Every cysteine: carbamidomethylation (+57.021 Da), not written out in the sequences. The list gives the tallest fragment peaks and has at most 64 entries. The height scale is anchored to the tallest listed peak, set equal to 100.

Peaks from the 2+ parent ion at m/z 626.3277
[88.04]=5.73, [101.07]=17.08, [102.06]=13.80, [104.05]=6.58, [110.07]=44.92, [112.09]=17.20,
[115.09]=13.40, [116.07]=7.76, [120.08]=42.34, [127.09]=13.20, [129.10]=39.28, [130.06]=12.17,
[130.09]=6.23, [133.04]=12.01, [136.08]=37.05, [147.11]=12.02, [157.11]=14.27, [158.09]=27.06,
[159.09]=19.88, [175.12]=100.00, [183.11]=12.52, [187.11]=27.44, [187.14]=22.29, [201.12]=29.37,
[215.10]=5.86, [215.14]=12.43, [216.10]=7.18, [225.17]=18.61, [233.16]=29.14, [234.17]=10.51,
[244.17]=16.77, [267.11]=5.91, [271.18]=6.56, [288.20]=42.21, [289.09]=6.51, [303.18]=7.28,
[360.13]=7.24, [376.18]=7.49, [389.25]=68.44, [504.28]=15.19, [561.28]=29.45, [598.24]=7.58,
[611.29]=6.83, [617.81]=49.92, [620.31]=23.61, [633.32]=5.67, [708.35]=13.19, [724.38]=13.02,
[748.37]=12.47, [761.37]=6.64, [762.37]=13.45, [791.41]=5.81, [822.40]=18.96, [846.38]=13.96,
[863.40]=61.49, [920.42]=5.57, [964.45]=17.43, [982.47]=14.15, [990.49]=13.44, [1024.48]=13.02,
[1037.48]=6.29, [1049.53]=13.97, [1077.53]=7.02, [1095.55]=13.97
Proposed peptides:
1. RLYWEDTLR (firm)
Modifications: none
Elemental formula: C57H86N16O16
Monoisotopic mass: 1250.6408 Da
Explained intensity: 51%
Precursor neutral mass: 1250.641 Da
Peak labels: 175.12 y1; 389.25 y3; 863.40 b6; 617.81 prec-NH3++; 288.20 y2; 136.08 immonium Y; 158.09 y1-NH3; 187.14 int. TL-CO; 159.09 immonium W; 964.45 b7; 112.09 immonium R-NH3; 504.28 y4; 157.11 y1-H2O; 982.47 y7; 1049.53 a8; 1095.55 y8; 846.38 b6-NH3; 102.06 immonium E; 748.37 b5; 215.14 int. TL; 1077.53 b8; 271.18 y2-NH3; 88.04 immonium D; 633.32 y5

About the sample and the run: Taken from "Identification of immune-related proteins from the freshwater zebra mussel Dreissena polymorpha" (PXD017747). The specimen is from Dreissena polymorpha. The digest was prepared with trypsin. Instrument | Q Exactive HF.